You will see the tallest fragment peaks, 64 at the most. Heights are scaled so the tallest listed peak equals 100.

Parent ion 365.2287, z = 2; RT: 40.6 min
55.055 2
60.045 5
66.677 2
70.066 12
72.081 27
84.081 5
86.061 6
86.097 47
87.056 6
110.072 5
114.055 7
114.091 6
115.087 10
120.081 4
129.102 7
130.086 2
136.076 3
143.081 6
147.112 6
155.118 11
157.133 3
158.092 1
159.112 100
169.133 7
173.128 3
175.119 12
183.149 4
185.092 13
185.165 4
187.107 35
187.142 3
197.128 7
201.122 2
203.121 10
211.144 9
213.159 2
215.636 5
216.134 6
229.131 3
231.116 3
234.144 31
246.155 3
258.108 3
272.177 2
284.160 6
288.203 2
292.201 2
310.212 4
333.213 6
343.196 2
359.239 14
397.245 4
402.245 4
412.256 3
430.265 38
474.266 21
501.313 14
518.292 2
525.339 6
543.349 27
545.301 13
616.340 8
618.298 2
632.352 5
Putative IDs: {"SVLPVSK": "99%"}
Modified residues: none; Error: -0.5 ppm; Intensity explained: 66%; Bond coverage: 5 of 6
Peak labels:
a1	60.045
imm(P)	70.066
imm(V)	72.081
imm(K-NH3)	84.081
imm(L/I)	86.097
y1-H2O	129.102
y1-NH3	130.086
y1	147.112
a2	159.112
int(PV-CO)	169.133
int(LP-CO)	183.149
int(VL-CO)	185.165
b2	187.107
int(PV)	197.128
int(LP)	211.144
int(VL)	213.159
y4++	215.636
y2-H2O	216.134
y2	234.144
y5++	272.177
int(PVS)	284.160
int(VLP)	310.212
y3	333.213
b4	397.245
y4-H2O	412.256
y4	430.265
y5-H2O	525.339
y5	543.349

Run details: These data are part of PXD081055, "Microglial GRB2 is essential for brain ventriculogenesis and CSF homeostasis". The analysed material came from Mus musculus. Sample conditions: material: whole brain; genotype: wild type (Grb2 fl/fl control). Digestion: trypsin. Precursors were fragmented using HCD; instrument: Q Exactive Plus.